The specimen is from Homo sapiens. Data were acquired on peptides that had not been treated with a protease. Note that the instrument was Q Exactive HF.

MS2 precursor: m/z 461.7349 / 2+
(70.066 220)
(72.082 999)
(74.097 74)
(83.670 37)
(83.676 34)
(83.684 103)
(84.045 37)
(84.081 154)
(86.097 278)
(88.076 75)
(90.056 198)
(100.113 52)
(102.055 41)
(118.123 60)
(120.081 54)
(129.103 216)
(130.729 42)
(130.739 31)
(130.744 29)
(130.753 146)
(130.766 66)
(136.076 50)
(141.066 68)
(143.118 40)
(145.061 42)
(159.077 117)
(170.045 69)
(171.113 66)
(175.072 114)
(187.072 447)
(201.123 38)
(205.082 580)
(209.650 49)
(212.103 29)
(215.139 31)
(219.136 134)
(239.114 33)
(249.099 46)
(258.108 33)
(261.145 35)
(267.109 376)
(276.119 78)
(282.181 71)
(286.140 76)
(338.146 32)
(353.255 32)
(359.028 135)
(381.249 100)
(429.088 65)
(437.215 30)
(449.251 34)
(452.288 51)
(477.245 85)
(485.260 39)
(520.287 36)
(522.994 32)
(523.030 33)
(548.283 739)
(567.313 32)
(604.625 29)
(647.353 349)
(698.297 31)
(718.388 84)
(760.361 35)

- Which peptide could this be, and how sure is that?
  HEPLAVADA, confident, 99%

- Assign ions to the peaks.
  - 70.066: immonium P
- 72.082: immonium V
- 84.045: immonium E-H2O
- 86.097: immonium L/I
- 90.056: y1
- 102.055: immonium E
- 143.118: AV-CO internal
- 171.113: AV internal
- 187.072: y2-H2O
- 205.082: y2
- 239.114: a2
- 249.099: b2-H2O
- 258.108: y3-H2O
- 267.109: b2
- 276.119: y3
- 282.181: PLA internal
- 286.140: VAD internal
- 381.249: PLAV internal
- 449.251: a4
- 452.288: PLAVA internal
- 477.245: b4
- 520.287: a5
- 548.283: b5
- 567.313: PLAVAD internal
- 647.353: b6
- 718.388: b7